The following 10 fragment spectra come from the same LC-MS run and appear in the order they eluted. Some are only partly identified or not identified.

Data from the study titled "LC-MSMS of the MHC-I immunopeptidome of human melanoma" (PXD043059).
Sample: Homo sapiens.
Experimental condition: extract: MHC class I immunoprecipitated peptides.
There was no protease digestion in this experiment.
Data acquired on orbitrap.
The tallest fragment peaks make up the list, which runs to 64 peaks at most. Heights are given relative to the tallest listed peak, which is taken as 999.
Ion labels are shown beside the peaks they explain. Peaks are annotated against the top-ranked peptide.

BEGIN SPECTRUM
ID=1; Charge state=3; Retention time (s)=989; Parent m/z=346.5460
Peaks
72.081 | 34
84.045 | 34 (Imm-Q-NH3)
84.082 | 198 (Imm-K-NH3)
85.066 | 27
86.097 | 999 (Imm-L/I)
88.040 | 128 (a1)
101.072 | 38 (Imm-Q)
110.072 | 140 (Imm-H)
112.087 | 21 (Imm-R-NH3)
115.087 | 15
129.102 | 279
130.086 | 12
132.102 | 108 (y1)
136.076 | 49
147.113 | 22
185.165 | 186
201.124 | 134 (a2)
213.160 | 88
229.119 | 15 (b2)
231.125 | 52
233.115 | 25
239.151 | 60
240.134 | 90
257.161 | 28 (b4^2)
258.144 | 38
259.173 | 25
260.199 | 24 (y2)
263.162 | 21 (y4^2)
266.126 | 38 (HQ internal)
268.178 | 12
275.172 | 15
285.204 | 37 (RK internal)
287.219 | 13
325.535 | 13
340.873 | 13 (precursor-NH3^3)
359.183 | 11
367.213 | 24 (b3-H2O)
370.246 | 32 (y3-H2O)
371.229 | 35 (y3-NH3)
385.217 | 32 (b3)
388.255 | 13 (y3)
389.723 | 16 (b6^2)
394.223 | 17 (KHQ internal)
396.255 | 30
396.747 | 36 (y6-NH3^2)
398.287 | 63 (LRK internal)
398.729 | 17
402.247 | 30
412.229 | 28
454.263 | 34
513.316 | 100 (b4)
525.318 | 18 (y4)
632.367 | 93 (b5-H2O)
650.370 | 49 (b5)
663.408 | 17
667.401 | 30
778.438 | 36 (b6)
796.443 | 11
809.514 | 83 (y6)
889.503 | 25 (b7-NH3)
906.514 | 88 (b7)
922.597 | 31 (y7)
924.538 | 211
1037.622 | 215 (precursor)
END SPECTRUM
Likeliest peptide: DLRKHQKI (98%)
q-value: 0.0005; Species: Homo sapiens

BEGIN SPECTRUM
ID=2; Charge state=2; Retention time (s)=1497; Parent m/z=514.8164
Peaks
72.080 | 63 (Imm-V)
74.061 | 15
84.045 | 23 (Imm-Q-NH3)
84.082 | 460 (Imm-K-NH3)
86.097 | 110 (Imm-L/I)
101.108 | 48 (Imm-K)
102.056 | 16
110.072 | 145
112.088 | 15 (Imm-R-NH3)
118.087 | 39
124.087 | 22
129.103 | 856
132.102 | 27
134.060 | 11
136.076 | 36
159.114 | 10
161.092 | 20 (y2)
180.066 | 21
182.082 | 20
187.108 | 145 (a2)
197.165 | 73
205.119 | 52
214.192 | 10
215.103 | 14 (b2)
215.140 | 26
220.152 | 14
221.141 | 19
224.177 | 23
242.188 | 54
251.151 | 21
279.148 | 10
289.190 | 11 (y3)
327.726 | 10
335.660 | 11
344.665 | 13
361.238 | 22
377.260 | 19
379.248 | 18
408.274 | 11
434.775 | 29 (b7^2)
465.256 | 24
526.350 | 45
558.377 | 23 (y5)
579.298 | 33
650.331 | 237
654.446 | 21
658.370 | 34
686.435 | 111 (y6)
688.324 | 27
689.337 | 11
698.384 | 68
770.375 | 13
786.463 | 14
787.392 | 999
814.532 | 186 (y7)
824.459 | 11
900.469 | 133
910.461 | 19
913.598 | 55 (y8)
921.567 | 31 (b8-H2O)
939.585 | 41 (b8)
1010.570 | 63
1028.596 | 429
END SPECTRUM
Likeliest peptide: DVKQRLKAA (99%)
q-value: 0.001; Species: Homo sapiens

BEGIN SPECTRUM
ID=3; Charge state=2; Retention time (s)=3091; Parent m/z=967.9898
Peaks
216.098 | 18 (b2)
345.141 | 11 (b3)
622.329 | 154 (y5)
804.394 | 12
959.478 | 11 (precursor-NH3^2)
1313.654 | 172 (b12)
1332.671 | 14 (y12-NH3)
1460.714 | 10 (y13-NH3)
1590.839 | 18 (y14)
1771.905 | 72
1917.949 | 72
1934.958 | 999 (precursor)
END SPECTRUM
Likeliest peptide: NTEIQSAGRIQDQGVRY (60%) / something else (40%)

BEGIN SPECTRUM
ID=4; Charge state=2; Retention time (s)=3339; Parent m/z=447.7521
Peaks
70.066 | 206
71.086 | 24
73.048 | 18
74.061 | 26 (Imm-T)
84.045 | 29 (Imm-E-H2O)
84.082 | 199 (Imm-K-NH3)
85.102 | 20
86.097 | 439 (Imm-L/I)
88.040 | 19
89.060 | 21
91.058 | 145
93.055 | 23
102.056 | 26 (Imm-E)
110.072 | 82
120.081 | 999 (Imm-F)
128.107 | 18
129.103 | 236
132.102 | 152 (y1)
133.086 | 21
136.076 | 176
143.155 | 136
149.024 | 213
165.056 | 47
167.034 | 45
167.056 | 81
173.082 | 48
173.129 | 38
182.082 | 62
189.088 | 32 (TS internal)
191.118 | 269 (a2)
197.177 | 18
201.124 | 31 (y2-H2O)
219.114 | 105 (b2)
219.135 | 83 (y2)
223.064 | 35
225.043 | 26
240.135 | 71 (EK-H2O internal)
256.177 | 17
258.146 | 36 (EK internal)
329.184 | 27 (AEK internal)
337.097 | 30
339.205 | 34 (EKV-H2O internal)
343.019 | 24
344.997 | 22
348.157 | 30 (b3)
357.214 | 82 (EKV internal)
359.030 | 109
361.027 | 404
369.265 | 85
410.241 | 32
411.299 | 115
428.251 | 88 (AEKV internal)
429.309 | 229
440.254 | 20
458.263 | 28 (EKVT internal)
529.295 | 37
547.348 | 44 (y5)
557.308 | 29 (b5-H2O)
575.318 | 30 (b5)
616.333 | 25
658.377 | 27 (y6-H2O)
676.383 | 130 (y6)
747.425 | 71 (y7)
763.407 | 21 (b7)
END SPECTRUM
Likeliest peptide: FAEKVTSL (99%)
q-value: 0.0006; Species: Homo sapiens

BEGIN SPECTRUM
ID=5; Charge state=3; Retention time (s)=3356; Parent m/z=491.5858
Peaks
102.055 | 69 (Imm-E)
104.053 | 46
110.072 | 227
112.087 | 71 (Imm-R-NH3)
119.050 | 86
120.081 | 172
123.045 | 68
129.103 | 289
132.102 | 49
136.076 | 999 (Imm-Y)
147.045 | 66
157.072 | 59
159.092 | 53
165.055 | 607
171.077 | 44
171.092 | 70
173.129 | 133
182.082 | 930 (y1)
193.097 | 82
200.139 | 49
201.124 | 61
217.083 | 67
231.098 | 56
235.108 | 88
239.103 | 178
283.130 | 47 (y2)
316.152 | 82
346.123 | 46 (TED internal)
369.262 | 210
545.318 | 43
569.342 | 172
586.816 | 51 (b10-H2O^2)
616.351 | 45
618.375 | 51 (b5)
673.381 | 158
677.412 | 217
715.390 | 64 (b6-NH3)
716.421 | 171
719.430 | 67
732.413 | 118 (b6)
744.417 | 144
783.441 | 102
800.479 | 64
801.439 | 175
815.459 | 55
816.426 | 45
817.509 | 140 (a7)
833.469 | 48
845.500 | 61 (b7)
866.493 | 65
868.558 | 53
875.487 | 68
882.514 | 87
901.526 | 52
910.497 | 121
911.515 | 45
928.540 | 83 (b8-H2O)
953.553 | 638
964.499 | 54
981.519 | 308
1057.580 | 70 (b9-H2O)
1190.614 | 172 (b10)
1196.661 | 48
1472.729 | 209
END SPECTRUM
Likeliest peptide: RYKGLNLTEDTY (90%)
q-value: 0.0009; Species: Homo sapiens

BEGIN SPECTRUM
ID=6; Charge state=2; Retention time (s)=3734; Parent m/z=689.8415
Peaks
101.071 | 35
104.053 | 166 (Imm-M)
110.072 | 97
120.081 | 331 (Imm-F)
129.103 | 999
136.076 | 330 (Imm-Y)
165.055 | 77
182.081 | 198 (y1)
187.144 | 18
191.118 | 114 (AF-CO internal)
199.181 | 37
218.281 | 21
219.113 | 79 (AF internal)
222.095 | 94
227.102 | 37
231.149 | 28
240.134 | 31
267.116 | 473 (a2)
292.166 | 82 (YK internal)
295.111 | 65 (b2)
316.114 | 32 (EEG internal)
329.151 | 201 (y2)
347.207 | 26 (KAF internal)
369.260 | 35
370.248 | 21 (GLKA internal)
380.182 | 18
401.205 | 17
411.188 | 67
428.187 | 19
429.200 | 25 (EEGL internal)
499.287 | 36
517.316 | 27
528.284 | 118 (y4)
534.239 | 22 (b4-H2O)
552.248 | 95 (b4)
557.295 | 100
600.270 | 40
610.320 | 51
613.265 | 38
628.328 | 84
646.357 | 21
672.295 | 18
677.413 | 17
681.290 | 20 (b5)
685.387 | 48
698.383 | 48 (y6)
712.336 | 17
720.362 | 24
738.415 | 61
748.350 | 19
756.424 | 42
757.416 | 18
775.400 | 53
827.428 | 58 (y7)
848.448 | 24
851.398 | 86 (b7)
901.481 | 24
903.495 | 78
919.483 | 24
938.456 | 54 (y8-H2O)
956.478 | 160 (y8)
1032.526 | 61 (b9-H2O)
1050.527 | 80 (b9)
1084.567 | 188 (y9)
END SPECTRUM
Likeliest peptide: MYKEEGLKAFY (99%)
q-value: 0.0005; Species: Homo sapiens

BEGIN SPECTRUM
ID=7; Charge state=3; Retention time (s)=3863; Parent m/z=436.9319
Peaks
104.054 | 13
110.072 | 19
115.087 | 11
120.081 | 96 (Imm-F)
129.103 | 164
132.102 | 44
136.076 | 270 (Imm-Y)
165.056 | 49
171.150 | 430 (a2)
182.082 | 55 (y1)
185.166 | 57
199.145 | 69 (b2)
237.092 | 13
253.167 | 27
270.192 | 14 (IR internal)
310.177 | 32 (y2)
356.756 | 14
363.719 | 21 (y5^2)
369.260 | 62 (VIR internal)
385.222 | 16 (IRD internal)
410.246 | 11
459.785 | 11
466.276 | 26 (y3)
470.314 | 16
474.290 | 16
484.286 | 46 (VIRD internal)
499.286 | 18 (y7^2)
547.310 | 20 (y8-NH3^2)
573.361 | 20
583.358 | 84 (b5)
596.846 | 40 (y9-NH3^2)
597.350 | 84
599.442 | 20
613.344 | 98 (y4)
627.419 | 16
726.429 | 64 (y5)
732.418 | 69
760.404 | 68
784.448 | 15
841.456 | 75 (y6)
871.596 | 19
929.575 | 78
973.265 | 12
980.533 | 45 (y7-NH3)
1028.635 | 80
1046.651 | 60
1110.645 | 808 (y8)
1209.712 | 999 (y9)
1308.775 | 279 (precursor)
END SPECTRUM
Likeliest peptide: VVIRDIFRKY (99%)
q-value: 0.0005; Species: Homo sapiens

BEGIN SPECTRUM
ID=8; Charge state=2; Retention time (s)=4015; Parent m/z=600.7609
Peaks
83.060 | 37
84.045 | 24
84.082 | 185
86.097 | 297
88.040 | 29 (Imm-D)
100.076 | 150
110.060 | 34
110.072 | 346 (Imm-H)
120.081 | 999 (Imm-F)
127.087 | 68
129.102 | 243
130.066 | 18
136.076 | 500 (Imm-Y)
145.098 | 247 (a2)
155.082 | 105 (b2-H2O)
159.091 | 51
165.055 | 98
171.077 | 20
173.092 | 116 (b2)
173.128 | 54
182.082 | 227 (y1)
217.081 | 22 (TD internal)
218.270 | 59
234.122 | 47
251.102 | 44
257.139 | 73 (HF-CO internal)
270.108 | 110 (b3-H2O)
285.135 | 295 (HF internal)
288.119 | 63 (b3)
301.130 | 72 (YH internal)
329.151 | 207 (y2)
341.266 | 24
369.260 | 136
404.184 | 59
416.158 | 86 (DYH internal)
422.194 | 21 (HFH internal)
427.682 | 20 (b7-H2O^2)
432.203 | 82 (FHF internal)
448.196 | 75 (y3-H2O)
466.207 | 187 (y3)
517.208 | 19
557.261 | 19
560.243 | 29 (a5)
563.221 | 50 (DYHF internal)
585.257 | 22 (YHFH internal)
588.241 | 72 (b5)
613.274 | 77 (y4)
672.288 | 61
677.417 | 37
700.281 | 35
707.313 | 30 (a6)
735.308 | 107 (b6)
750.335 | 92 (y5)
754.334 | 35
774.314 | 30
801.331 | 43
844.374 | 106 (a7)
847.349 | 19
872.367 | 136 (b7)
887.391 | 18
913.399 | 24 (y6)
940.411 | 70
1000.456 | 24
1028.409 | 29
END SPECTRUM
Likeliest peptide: ATDYHFHFY (99%)
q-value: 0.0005; Species: Homo sapiens

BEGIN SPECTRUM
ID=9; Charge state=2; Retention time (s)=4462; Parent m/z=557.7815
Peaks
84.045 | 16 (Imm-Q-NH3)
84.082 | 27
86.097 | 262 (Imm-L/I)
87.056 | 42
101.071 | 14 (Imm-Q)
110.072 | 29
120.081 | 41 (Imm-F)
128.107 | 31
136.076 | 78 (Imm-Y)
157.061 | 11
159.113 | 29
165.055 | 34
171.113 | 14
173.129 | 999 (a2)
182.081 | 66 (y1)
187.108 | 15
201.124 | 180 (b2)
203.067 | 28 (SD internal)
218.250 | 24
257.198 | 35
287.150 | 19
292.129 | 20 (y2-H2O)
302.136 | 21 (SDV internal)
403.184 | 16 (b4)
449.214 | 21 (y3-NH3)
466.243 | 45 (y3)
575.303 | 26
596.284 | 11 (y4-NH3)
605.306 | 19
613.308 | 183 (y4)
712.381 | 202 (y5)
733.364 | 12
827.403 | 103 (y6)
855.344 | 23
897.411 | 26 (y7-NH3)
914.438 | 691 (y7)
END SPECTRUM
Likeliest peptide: SISDVFRQY (99%)
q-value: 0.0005; Species: Homo sapiens

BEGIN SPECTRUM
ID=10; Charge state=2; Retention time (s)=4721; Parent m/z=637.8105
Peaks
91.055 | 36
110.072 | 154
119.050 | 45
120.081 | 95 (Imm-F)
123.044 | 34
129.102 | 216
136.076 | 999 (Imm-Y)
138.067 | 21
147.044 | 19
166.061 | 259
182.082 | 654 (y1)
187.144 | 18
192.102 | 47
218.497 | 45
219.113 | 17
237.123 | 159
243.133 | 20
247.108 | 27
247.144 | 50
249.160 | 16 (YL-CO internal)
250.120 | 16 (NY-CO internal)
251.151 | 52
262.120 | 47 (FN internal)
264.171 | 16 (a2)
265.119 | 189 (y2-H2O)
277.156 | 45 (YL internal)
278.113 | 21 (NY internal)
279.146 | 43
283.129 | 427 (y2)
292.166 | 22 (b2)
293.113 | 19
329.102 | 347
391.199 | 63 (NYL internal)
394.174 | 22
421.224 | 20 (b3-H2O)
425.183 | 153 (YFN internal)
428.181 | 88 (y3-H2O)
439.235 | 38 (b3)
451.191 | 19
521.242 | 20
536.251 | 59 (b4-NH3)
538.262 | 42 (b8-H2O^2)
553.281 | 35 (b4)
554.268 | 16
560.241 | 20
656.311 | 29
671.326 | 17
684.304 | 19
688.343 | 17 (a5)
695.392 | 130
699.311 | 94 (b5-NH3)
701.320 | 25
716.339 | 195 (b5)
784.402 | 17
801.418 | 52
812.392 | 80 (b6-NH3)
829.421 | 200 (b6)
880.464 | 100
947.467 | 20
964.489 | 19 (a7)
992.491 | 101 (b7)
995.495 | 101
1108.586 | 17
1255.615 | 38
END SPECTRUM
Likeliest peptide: KYFNYLYTY (99%)
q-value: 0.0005; Species: Homo sapiens